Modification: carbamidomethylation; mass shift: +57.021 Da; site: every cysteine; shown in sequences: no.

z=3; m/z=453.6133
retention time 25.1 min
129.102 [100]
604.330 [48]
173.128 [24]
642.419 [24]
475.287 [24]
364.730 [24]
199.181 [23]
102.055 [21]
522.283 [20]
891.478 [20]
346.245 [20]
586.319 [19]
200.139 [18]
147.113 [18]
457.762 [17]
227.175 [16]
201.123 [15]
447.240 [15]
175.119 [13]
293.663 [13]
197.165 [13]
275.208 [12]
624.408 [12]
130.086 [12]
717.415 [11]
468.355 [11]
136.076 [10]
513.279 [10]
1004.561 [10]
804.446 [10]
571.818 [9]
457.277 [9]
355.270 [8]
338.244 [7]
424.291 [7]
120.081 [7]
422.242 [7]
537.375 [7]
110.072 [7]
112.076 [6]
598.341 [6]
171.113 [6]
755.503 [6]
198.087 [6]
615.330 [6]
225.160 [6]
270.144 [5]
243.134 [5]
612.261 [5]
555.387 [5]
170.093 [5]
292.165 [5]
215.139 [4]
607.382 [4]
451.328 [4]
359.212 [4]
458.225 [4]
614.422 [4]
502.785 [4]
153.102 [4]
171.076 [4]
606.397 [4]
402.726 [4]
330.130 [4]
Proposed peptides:
1. KLLLSSLEEAKK, probability 99%
Calculated mass: 1357.8181 Da; Precursor mass error: +0.0 ppm; Bonds covered: 9 of 11; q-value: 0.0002; Observed mass: 1357.818 Da; Order not fixed by the main ion series: K1-L3
Fragment assignments: 102.055 immonium E, 129.102 y1-H2O, 130.086 y1-NH3, 147.113 y1, 173.128 int(LS-CO), 199.181 int(LL-CO), 200.139 int(AK), 201.123 int(LS), 215.139 int(LE-CO), 225.160 b2-NH3, 227.175 int(LL), 243.134 int(LE), 275.208 y2, 293.663 y5-H2O^2, 330.130 int(EEA), 338.244 b3-NH3, 346.245 y3, 355.270 b3, 359.212 y6^2, 402.726 y7^2, 451.328 b4-NH3, 457.277 y4-H2O, 458.225 int(EEAK), 468.355 b4, 475.287 y4, 502.785 y9^2, 537.375 b5-H2O, 555.387 b5, 586.319 y5-H2O, 604.330 y5, 614.422 a6, 624.408 b6-H2O, 642.419 b6, 717.415 y6, 755.503 b7, 804.446 y7, 891.478 y8, 1004.561 y9

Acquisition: The peptides come from proteins digested with trypsin. Instrument of acquisition: Q Exactive HF-X.